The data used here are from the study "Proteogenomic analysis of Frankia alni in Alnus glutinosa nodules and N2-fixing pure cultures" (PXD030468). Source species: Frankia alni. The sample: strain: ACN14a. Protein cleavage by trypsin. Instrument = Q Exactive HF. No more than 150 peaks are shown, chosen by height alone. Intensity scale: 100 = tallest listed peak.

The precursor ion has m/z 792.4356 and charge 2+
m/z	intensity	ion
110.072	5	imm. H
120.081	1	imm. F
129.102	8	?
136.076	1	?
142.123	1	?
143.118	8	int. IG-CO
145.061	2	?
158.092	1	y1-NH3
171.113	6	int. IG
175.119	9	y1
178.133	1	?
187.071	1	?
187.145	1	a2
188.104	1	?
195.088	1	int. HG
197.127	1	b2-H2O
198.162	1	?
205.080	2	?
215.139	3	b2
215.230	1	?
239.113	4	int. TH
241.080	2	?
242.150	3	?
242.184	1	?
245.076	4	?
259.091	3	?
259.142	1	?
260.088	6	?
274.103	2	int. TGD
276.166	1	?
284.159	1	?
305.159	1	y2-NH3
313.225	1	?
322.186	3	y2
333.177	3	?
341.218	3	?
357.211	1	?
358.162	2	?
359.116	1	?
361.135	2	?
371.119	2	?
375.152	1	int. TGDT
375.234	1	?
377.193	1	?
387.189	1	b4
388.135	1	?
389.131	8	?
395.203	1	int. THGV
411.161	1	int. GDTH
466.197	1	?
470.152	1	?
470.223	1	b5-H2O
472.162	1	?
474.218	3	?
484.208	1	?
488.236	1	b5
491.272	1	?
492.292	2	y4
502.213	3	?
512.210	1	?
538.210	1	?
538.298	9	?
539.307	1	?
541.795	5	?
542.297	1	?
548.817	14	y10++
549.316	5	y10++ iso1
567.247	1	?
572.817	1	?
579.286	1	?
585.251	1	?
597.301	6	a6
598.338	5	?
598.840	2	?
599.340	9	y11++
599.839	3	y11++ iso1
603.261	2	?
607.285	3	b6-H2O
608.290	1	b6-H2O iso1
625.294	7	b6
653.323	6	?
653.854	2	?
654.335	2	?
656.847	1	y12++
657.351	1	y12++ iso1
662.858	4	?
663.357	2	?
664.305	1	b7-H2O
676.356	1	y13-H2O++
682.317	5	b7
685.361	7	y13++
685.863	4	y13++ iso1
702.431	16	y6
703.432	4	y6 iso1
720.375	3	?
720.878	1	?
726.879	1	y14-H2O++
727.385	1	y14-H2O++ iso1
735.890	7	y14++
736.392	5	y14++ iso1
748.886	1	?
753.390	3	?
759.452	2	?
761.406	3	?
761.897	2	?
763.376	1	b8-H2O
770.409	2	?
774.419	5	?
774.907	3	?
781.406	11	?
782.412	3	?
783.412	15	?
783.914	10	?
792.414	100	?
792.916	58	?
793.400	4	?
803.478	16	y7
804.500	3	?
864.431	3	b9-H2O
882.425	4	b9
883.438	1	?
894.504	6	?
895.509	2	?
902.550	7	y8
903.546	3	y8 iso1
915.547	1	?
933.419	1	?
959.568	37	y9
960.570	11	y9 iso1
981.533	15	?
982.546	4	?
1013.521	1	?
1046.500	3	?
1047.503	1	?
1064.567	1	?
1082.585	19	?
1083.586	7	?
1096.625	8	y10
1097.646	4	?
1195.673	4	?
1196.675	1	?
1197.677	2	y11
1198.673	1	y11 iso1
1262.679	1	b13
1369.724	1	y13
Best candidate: LTGDTHGVTPIGIFR (prob. 90%)
Molecular formula: C71H114N20O21 | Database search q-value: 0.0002 | Measured neutral mass: 1582.857 Da | Order not fixed by the main ion series: P10-I11, G12-I13
Likely interfering peptide: SGDELTSLKDYVTR (2+), giving 145.061 (b2); 260.088 (b3); 276.166 (y2); 375.234 (y3); 389.131 (b4); 502.213 (b5); 538.298 (y4); 603.261 (b6); 653.323 (y5); 894.504 (y7); 981.533 (y8); 1046.500 (b10); 1082.585 (y9); 1195.673 (y10)